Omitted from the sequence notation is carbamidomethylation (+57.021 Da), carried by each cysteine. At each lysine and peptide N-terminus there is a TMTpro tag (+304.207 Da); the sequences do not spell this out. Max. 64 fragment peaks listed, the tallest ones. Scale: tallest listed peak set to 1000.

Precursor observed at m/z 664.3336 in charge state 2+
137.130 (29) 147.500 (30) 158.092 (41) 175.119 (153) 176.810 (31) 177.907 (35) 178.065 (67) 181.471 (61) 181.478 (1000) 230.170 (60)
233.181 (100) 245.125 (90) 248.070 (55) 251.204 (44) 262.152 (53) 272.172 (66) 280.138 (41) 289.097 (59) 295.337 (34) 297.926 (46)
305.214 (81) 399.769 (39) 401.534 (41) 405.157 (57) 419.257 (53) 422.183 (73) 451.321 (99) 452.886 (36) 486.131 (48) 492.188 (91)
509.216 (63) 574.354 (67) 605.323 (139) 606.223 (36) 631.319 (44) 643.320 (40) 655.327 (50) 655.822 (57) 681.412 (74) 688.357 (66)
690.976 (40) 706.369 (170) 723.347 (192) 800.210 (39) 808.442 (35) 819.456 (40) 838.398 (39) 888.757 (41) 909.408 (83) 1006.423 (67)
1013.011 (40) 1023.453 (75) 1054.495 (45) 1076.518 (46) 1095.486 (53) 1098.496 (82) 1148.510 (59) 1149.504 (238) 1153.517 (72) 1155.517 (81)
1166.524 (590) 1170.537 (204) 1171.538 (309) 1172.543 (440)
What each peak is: 158.092 is y1-17, 175.119 is y1, 245.125 is y2-17, 262.152 is y2, 305.214 is whole tag, 405.157 is y3-17, 419.257 is b1, 422.183 is y3, 492.188 is y4-17, 509.216 is y4, 605.323 is b3, 655.327 is precursor-18^2+, 655.822 is precursor-17^2+, 688.357 is b4-18, 706.369 is b4, 723.347 is y6, 819.456 is b5, 909.408 is y8
ID: NGETISCSR - very strong, 99%
Modified residues: only the fixed ones
Elemental formula: C46[13C]7H91N15[15N]2O20S
Intensity explained: 24%
Protein's organism: Mus musculus

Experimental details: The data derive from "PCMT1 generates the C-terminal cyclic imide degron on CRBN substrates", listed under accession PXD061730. The study's record names Homo sapiens and Mus musculus. The study tests whether the enzyme PCMT1 forms the C-terminal cyclic imide degron recognised by cereblon (CRBN), and how PCMT1 and CRBN regulate substrates such as GLUL and PPA1. The deposited runs are high-pH fractions of one TMT-multiplexed proteome of hippocampus from wild-type and Crbn knockout mice, with 4 mice per genotype. Sample details: run type: fraction series; material: hippocampus; tmt channels: wild type and Crbn knockout mice (4 each); fraction: 10. Proteins were subjected to digestion with trypsin. Instrument used: Orbitrap Eclipse. Fragmentation used: HCD.